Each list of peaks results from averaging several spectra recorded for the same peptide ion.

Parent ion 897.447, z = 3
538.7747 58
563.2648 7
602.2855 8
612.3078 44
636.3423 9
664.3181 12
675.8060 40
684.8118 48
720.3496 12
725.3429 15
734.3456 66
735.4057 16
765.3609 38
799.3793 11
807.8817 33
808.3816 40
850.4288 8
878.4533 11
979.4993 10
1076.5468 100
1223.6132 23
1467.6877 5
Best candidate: ALSHGVAVDNSTSEVFPTITTDSSVR (prob. 0.90)
Mods: none; Calculated monoisotopic mass: 2689.3195 Da; Intensity explained: 97%; Backbone bonds with an ion: 11 of 25; Stretches of unproven order: A1-A7, N10-E14, D22-R26
Assignments: y(5) (563.2648), y(6) +T (664.3181), y(7) +T (765.3609), y(8) +I (878.4533), y(9) +T (979.4993), y(10) +P (1076.5468), y(10)^2 (538.7747), y(11) +F (1223.6132), y(11)^2 (612.3078), b(7) (636.3423), b(8) +V (735.4057), b(9) +D (850.4288), b(14)^2 (684.8118), b(15) +V (1467.6877), b(15)^2 (734.3456), b(16)^2 +F (807.8817), b(14)-H2O^2 (675.8060), b(15)-H2O^2 (725.3429), b(16)-NH3^2 (799.3793), b(16)^2+i (808.3816)

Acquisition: Sample from Zea mays. The method of fragmentation was CID.